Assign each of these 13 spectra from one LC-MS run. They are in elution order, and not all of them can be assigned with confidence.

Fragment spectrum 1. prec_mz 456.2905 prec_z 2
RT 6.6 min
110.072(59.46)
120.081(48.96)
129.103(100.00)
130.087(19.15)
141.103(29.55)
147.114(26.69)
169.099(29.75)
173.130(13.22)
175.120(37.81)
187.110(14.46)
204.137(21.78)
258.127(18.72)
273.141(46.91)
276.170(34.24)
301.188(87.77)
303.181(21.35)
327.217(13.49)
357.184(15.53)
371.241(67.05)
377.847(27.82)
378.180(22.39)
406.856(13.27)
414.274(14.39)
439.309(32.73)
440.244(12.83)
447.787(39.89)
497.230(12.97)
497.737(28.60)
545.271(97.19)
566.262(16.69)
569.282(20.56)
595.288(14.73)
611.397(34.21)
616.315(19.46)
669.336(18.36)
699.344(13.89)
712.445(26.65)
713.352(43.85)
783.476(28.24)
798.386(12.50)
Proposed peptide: KAAAGVLPGK (very high, 99%)
Error: +7.1 ppm
Share of listed intensity explained: 30%
Neutral mass: 910.566 Da
Annotated peaks: 129.103: y1-H2O, 130.087: y1-NH3, 147.114: y1, 187.110: y2-NH3, 204.137: y2, 301.188: y3, 414.274: y4, 611.397: b7, 712.445: y8, 783.476: y9

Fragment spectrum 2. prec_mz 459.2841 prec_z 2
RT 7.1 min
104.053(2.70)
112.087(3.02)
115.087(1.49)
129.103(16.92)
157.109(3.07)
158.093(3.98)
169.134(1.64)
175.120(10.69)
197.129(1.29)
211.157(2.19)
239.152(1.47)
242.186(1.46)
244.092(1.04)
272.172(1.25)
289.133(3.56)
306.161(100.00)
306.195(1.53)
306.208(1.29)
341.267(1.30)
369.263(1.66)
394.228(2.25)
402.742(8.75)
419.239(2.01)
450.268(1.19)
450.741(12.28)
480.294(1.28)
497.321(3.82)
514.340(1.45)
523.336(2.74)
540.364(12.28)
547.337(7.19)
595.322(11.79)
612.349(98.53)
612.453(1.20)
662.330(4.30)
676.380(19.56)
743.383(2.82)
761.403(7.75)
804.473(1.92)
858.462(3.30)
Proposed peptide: LKEKFPR (very high, 99%)
Error: +4.6 ppm
Share of listed intensity explained: 18%
Neutral mass: 916.554 Da
Annotated peaks: 112.087: imm(R-NH3), 157.109: y1-H2O, 158.093: y1-NH3, 175.120: y1, 242.186: b2, 272.172: y2, 394.228: y6-NH3 2+, 402.742: y6 2+, 419.239: y3, 547.337: y4, 676.380: y5, 804.473: y6

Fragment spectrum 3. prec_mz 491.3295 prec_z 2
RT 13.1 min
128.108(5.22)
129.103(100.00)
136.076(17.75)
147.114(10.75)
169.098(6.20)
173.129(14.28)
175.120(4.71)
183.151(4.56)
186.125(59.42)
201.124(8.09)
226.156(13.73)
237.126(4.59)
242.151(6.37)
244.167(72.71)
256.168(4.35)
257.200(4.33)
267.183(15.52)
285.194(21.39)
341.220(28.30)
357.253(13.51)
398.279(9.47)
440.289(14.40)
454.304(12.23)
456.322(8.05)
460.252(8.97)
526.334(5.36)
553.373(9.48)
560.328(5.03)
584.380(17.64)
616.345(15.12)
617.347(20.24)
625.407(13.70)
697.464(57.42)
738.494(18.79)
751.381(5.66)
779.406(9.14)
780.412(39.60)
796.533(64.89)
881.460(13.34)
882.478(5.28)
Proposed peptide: GKVLQVLPK (very high, 99%)
Error: +6.3 ppm
Share of listed intensity explained: 75%
Neutral mass: 980.644 Da
Annotated peaks: 129.103: y1-H2O, 147.114: y1, 169.098: b2-NH3, 186.125: b2, 226.156: y2-H2O, 242.151: int. LQ, 244.167: y2, 257.200: a3, 267.183: b3-H2O, 285.194: b3, 341.220: int. VLQ, 357.253: y3, 398.279: b4, 440.289: int. VLQV, 454.304: y8-NH3 2+, 456.322: y4, 526.334: b5, 584.380: y5, 625.407: b6, 697.464: y6, 738.494: b7, 796.533: y7

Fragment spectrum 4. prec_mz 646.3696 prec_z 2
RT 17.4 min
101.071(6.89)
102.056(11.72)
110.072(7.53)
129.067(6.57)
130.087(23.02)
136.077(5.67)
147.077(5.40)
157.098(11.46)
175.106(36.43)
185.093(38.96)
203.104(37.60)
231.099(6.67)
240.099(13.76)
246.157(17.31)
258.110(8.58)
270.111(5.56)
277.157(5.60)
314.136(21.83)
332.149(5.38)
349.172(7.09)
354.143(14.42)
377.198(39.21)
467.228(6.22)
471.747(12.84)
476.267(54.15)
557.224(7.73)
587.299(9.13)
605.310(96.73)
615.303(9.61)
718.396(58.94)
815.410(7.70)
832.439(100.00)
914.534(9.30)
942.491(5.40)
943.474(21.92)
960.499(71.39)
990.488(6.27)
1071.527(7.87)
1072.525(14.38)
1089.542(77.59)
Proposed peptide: YLTPDKISINK (low, 60%)
Neutral mass: 1290.725 Da
Annotated peaks: 130.087: y1-NH3, 136.077: imm(Y), 277.157: b2, 914.534: y8
Apparently also in the isolation window: TTEQNLEVMAR, 2+, precursor 646.32. Ions: 203.104: b2, 246.157: y2, 377.198: y3, 476.267: y4, 605.310: y5, 718.396: y6, 832.439: y7, 960.499: y8, 1089.542: y9

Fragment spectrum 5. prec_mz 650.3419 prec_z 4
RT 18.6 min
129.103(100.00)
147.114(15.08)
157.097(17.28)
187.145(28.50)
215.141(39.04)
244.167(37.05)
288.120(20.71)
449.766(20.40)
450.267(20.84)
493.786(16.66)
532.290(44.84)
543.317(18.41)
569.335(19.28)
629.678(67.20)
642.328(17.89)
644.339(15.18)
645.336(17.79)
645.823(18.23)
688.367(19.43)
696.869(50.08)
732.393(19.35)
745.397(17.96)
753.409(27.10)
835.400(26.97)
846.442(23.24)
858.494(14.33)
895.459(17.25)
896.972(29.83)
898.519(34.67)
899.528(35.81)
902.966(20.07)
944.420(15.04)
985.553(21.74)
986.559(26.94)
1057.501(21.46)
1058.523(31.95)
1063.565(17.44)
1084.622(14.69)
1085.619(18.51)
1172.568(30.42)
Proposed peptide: DGTFVQVGKPHEIVKQPADDYVR (low, 55%)
Neutral mass: 2597.338 Da
Annotated peaks: 645.823: parent-H2O 4+, 745.397: b14-H2O 2+, 835.400: y7
Apparently also in the isolation window: KNYYYPDLPK, 2+, precursor 650.84. Ions: 147.114: y1, 244.167: y2, 732.393: y6, 895.459: y7, 944.420: b7, 1057.501: b8, 1058.523: y8, 1172.568: y9

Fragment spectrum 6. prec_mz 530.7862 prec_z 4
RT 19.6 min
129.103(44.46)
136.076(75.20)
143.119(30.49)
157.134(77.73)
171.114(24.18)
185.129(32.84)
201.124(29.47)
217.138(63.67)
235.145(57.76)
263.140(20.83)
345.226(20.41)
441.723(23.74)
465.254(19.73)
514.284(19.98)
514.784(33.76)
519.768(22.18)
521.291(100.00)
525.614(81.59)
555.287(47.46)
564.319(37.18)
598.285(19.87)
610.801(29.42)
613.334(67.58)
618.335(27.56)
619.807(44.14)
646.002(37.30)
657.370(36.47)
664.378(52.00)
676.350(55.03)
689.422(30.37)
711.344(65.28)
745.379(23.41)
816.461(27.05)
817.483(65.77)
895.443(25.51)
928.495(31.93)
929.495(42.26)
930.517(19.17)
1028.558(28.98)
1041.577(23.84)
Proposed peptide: ALLDRNPDPSPQDIKDGIR (high, 90%)
Error: +6.4 ppm
Share of listed intensity explained: 24%
Neutral mass: 2119.116 Da
Annotated peaks: 157.134: a2, 185.129: b2, 345.226: y3, 521.291: y9 2+, 613.334: y11 2+, 646.002: y17 3+, 816.461: y7, 1041.577: y9

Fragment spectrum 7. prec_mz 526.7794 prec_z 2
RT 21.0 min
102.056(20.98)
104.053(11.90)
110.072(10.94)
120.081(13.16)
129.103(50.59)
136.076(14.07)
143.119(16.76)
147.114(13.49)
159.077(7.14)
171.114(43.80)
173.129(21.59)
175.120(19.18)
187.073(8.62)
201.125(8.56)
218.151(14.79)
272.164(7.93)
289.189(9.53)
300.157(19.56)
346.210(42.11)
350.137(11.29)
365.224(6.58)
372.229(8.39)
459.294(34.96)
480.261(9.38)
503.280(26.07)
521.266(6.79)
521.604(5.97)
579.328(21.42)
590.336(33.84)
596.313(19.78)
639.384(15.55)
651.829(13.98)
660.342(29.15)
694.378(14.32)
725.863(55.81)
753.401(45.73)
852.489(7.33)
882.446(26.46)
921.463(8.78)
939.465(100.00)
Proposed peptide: LGEYMLGAAK (very high, 99%)
Error: +6.7 ppm
Share of listed intensity explained: 64%
Neutral mass: 1051.544 Da
Annotated peaks: 102.056: imm(E), 104.053: imm(M), 129.103: y1-H2O, 136.076: imm(Y), 143.119: a2, 147.114: y1, 159.077: int. GE-CO, 171.114: b2, 187.073: int. GE, 201.125: y2-NH3, 218.151: y2, 272.164: a3, 289.189: y3, 300.157: b3, 346.210: y4, 350.137: int. GEY, 459.294: y5, 590.336: y6, 753.401: y7, 882.446: y8, 921.463: y9-H2O, 939.465: y9

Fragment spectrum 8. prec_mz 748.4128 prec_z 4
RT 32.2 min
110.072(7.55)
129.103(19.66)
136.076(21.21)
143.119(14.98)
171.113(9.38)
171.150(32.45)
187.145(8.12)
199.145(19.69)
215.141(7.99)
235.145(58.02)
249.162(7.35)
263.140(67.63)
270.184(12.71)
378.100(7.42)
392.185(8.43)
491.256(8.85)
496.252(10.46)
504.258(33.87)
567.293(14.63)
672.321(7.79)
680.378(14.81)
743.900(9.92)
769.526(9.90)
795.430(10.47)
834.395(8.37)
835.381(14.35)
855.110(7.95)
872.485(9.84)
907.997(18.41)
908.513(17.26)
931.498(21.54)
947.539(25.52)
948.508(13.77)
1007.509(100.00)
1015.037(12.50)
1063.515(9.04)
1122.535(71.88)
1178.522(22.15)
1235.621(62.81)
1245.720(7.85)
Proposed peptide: VVALSGGYSRDEAAQKLALNPGLIASFSR (high, 90%)
Error: +7.9 ppm
Share of listed intensity explained: 23%
Neutral mass: 2989.622 Da
Annotated peaks: 136.076: imm(Y), 171.150: a2, 199.145: b2, 270.184: b3, 496.252: y4, 567.293: y5, 680.378: y6, 743.900: parent-H2O 4+, 931.498: y27 3+, 947.539: y9, 1245.720: y12
Apparently also in the isolation window: VYIDPDSLDVSFK, 2+, precursor 749.38. Ions: 263.140: b2, 491.256: b4, 795.430: y7, 1007.509: y9, 1122.535: y10, 1235.621: y11

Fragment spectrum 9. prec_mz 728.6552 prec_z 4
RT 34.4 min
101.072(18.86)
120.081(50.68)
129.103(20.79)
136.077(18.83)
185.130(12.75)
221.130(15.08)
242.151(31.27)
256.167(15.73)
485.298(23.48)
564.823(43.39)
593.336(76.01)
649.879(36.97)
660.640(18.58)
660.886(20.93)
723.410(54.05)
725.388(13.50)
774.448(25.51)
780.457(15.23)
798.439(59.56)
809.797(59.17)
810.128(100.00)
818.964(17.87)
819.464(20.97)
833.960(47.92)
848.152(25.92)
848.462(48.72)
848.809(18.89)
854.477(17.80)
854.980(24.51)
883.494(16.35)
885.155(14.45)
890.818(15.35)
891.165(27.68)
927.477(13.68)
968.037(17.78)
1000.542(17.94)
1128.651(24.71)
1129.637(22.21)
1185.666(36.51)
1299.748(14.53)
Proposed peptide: AGLQDPNRPLGSFLFLGPTGVGKTELAR (high, 90%)
Error: +6.9 ppm
Share of listed intensity explained: 62%
Neutral mass: 2910.592 Da
Annotated peaks: 101.072: a2, 120.081: imm(F), 185.130: int. LA, 242.151: b3, 564.823: y11 2+, 593.336: y12 2+, 649.879: y13 2+, 723.410: y14 2+, 725.388: b14-NH3 2+, 774.448: y7, 798.439: b15-H2O 2+, 809.797: y23 3+, 810.128: y23 3+ isotope, 848.152: y24 3+, 854.980: b16-H2O 2+, 883.494: b17-H2O 2+, 890.818: y25 3+, 1128.651: y11, 1185.666: y12

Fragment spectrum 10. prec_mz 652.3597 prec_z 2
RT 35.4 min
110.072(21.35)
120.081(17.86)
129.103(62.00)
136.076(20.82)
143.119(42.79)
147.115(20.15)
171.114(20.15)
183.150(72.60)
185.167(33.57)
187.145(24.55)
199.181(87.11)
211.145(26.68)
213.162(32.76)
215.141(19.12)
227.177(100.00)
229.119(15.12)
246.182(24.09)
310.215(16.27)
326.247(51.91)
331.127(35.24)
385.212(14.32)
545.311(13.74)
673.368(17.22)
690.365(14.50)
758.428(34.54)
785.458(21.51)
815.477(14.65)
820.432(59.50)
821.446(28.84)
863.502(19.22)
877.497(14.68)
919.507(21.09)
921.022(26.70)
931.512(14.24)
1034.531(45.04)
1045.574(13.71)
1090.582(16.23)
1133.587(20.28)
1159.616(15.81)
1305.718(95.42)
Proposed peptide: GIVDVFQEAGLR (very high, 99%)
Error: +8.9 ppm
Share of listed intensity explained: 21%
Neutral mass: 1302.705 Da
Annotated peaks: 120.081: imm(F), 143.119: a2, 171.114: b2, 385.212: b4, 545.311: y5, 673.368: y6, 820.432: y7, 919.507: y8, 1034.531: y9, 1133.587: y10

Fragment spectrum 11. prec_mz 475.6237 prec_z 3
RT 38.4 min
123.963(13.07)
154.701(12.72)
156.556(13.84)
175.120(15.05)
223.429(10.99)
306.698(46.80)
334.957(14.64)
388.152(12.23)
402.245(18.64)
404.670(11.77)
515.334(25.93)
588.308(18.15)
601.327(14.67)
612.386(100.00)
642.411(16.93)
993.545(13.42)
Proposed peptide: VTTLGELVPILNR (high, 90%)
Error: +6.6 ppm
Share of listed intensity explained: 62%
Neutral mass: 1423.849 Da
Annotated peaks: 175.120: y1, 306.698: y5 2+, 402.245: y3, 515.334: y4, 601.327: b6, 612.386: y5

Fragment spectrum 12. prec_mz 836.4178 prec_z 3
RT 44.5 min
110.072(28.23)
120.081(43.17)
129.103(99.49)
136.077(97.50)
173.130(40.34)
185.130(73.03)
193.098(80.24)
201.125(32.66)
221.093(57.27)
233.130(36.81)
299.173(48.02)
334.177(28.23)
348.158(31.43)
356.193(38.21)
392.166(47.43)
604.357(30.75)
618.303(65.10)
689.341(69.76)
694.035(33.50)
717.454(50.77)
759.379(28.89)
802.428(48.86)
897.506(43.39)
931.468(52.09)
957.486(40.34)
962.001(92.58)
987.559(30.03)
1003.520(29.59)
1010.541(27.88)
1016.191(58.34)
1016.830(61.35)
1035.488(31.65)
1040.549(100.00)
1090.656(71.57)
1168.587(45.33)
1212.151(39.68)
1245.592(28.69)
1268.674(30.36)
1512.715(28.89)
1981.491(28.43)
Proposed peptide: GLNALYYGPDVVQDAEIAGEWAR (high, 90%)
Error: +7.5 ppm
Share of listed intensity explained: 23%
Neutral mass: 2506.232 Da
Annotated peaks: 136.077: imm(Y), 299.173: int. LNA, 356.193: b4, 618.303: y5, 689.341: y6, 802.428: y7, 931.468: y8, 1245.592: y11

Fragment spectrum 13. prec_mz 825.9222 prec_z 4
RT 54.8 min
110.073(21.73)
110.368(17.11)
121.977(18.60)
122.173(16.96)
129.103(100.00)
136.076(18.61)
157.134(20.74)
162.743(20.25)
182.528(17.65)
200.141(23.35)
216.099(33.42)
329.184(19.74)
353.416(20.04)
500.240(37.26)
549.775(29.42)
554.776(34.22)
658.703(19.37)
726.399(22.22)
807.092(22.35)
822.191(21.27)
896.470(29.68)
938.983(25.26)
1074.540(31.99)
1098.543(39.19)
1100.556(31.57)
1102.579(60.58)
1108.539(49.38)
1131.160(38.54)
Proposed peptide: AKFEEAWHVPLNPKPGFMIPDMFEAAISK (low, 60%)
Neutral mass: 3299.660 Da
Annotated peaks: 110.073: imm(H), 129.103: y1-H2O, 200.141: b2, 500.240: b8 2+, 549.775: b9 2+, 554.776: y10 2+, 896.470: y8, 1098.543: b9, 1108.539: y10

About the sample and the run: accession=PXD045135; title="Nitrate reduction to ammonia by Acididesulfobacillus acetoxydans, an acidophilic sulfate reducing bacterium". Sample from Acididesulfobacillus acetoxydans. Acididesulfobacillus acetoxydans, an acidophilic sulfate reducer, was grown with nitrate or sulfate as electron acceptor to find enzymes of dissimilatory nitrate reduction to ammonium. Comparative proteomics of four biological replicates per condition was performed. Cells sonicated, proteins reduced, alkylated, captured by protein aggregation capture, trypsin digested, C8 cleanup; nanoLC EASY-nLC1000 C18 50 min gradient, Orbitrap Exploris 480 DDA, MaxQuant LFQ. Sample details: strain: DSM 29876; material: cells; medium: anoxic basal medium with glycerol and yeast extract; time: mid-exponential phase; treatment: nitrate as electron acceptor (20 mM nitrate). Cleaved with trypsin. Setup: Orbitrap Exploris 480, HCD.